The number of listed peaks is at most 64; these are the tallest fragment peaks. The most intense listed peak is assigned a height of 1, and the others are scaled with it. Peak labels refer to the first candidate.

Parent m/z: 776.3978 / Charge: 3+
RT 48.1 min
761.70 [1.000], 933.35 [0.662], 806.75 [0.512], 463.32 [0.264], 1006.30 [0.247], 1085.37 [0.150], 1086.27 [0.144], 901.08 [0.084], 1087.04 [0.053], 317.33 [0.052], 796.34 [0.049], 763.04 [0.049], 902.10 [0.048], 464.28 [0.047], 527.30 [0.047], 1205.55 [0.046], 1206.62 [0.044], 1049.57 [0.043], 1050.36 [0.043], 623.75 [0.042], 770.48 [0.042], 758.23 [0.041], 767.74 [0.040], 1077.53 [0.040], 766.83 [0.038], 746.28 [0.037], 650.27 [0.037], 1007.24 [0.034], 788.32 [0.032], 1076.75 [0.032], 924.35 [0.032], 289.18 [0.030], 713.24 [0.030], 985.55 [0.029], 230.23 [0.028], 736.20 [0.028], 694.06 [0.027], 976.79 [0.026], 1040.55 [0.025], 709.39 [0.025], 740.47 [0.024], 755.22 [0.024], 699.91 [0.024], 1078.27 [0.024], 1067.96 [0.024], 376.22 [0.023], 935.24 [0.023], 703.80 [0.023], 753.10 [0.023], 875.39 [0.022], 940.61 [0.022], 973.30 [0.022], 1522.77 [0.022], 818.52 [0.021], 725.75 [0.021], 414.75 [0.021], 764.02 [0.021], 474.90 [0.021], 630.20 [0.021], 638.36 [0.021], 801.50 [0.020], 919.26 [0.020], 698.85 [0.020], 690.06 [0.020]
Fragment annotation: a1 = 289.18; b1 = 317.33; y1 = 376.22; y2 = 463.32; y2+i = 464.28; b3 = 527.30; y9(2+) = 650.27; y10(2+) = 694.06; y4 = 709.39; b12(2+) = 761.70; y5 = 806.75; y14(2+) = 901.08; b15(2+) = 933.35; y16(2+) = 1006.30; y7-H2O = 1085.37
Ranked matches:
1) [TMT6plex]-SPLPLGFSPVC[Carbamidomethyl]DPMDSK[TMT6plex] with a sodium ion in place of a proton (+21.982 Da); the site is not settled - good
Species: Homo sapiens | Precursor neutral mass: 2326.172 Da

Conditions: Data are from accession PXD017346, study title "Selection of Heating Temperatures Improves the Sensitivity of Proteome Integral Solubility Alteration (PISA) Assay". The sample material stems from Homo sapiens. The study evaluates how the choice of heating temperatures affects the sensitivity of the proteome integral solubility alteration (PISA) thermal shift assay. Human cell line lysate was treated with a ligand (here 10 mM NAD) or control, heated at selected temperatures (52 and 54 °C), and the soluble fractions were compared by TMT-based quantitative proteomics. Conditions of this sample: material: cell line lysate. The digestion used trypsin. Mass spectrometer: Orbitrap Fusion. Fragmentation method: CID. The fragment scans are low resolution (about ±0.5 m/z).